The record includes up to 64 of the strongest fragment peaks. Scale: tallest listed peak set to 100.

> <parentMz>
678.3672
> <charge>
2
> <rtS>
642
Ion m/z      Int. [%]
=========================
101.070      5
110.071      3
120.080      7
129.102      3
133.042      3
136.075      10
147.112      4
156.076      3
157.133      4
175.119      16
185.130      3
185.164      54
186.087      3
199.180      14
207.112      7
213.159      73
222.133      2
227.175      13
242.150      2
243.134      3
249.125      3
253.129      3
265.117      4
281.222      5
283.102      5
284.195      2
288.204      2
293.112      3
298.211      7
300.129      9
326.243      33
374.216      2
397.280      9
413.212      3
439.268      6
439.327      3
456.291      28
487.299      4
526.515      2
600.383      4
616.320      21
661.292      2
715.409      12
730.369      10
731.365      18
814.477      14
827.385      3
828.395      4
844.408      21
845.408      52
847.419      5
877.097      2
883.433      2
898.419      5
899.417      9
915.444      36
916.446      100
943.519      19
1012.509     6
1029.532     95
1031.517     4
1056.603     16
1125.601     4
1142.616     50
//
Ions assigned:
175.119	y_1 +R
374.216	y_3 +QA
487.299	y_4 +I
600.383	y_5 +I
715.409	y_6 +D
814.477	y_7 +V
943.519	y_8 +E
1056.603	y_9 +L
300.129	b_3 +NGQ
413.212	b_4 +L
283.102	b_3-NH3
101.070	imm. Q
Rank 1: NGQLEVDIIQAR, 0.90
PTMs: none | Formula: C57H98N18O20 | Calculated monoisotopic mass: 1354.7205 Da | Backbone bonds with an ion: 8 of 11 | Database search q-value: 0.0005 | Residues whose order the peaks leave open: N1-Q3, Q10-A11

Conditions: Enzyme used for proteolysis: trypsin. What were the spectra measured on? Orbitrap Fusion Lumos.